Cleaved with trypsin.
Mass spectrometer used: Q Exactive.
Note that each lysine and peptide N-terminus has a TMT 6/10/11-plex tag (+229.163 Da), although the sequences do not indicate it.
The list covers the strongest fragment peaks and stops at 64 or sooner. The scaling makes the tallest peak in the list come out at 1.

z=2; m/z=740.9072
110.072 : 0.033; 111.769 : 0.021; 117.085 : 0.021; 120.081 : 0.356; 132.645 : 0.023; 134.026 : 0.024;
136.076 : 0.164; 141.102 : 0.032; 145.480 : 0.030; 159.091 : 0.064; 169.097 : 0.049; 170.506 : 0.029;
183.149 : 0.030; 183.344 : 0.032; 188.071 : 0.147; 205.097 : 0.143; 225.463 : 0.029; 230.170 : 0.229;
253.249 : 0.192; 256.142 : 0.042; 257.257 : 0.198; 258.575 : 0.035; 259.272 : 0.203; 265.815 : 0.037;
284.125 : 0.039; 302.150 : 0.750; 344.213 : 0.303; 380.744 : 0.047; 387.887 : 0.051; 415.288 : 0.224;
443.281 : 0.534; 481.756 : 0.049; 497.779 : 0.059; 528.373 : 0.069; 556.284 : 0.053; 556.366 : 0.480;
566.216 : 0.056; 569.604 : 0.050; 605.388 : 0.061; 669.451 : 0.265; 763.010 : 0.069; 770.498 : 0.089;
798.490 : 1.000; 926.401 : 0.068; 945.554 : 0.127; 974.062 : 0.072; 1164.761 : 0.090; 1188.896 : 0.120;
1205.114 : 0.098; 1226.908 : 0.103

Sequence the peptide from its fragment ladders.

For precursor m/z 740.9072 and charge 2+: neutral mass 1479.800 Da.

b ladder as read from the N-terminus, with a proton (1.007) as the base:
b1 344.213: +343.206 = N with the terminal +229.16
b2 443.281: +99.068 = V
b3 556.366: +113.085 = L/I
b4 669.451: +113.085 = L/I
b5 798.490: +129.039 = E
b6 945.554: +147.064 = F
Delta mass, final b ion to full peptide (MH+ minus water): 517.24 = a stretch that the mass alone does not identify

Result: NVLLEF[517.24 Da], incomplete where a mass is shown. Mass does not tell L from I, so L stands for either.

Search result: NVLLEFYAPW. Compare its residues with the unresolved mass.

517.24 Da is YAPW, whose residues add up to 517.233.
Its calculated mass is 1479.796 Da, and the precursor gives 1479.800.

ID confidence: 99%
Peak identities:
205.097	y1
302.150	y2
344.213	b1
443.281	b2
556.366	b3
669.451	b4
798.490	b5
945.554	b6
415.288	a2
528.373	a3
770.498	a5
141.102	int(AP-CO)
169.097	int(AP)
120.081	F immonium
136.076	Y immonium
159.091	W immonium
230.170	tag ion